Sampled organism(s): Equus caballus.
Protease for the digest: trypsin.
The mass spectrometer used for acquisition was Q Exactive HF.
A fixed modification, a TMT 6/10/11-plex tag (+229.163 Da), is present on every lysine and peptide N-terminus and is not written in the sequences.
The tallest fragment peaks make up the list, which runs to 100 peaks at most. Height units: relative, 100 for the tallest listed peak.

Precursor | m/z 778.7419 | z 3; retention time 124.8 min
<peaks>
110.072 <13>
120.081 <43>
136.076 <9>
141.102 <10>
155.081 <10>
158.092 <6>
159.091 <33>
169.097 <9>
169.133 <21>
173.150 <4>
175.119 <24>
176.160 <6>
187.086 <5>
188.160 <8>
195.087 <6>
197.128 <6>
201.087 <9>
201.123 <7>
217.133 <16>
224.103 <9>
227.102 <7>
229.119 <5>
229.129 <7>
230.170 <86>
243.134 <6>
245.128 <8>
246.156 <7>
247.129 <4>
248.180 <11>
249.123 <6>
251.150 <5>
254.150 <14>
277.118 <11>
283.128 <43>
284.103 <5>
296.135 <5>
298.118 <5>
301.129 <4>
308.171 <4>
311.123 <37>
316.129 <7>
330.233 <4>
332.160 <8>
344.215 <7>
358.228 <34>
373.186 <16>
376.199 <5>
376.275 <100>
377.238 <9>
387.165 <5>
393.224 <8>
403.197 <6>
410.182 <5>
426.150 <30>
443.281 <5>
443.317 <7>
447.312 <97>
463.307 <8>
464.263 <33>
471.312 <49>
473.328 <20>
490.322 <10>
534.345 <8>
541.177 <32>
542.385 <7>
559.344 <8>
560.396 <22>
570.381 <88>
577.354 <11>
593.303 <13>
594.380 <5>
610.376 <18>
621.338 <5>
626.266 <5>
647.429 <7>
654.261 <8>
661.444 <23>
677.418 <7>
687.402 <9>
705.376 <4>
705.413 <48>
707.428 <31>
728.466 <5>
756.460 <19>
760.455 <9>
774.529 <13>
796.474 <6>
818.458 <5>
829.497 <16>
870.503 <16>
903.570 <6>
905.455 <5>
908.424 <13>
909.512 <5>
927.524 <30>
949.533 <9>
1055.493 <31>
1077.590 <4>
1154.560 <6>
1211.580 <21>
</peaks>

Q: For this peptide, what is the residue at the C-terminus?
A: Arginine [R].

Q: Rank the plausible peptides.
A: QIVWNGPVGVFEWEAFAR, probability 99%

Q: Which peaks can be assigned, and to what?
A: 175.119 -> y1, 246.156 -> y2, 393.224 -> y3, 464.263 -> y4, 593.303 -> y5, 908.424 -> y7, 1055.493 -> y8, 1154.560 -> y9, 1211.580 -> y10, 358.228 -> b1, 471.312 -> b2, 570.381 -> b3, 756.460 -> b4, 870.503 -> b5, 927.524 -> b6, 158.092 -> y1-NH3, 229.129 -> y2-NH3, 376.199 -> y3-NH3, 909.512 -> b6-H2O, 330.233 -> a1, 443.317 -> a2, 542.385 -> a3, 728.466 -> a4, 254.150 -> GPV internal, 387.165 -> WEA internal, 120.081 -> Imm-F, 159.091 -> Imm-W, 230.170 -> whole tag

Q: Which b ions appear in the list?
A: b1, b2, b3, b4, b5 and b6.

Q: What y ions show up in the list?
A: y1, y2, y3, y4, y5, y7, y8, y9 and y10.

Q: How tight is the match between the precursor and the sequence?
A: Error -5.2 ppm vs. calculated m/z 778.7459.

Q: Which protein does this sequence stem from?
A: Phosphoglycerate kinase 1 (PGK1, P00559), residues 333 to 350; it is shared, with other genes numbering 1.